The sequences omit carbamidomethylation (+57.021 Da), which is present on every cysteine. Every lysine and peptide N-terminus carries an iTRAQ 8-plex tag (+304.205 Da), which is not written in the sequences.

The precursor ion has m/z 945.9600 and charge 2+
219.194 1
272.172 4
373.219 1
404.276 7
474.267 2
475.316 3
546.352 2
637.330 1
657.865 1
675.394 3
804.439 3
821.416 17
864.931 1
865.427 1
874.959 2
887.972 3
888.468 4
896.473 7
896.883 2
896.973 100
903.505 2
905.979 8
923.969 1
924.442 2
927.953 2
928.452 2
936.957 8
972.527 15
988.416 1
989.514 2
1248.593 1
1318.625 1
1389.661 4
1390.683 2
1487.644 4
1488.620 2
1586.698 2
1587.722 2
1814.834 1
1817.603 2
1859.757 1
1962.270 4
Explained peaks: 272.172 y2, 373.219 y3, 474.267 y4, 637.330 y5, 821.416 y7, 988.416 y8, 1487.644 y13, 404.276 b1, 475.316 b2, 546.352 b3, 675.394 b4, 804.439 b5, 903.505 b6, 989.514 y9-H3PO4, 1318.625 y12-H3PO4, 1389.661 y13-H3PO4, 972.527 b7-H3PO4, 896.973 prec-H3PO4++, 936.957 prec-H2O++, 1390.683 y13-H3PO4 iso1
ID: VAAEEVS(ph)PSYTTPR
ID confidence: 0.99
Alternatives: none in contention
Mods: phosphorylation on S7; Formula: C72[13C]7H128N20[15N]O30P; Theoretical neutral mass: 1889.9079 Da; Mass error: -1.3 ppm; Explained intensity: 77%; Stretches of unproven order: P8-S9, P13-R14

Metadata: Sampled organism(s): Phaeodactylum tricornutum. Recorded for this sample: material: cells; fraction: fraction 2. The mass spectrometer was LTQ Orbitrap Velos.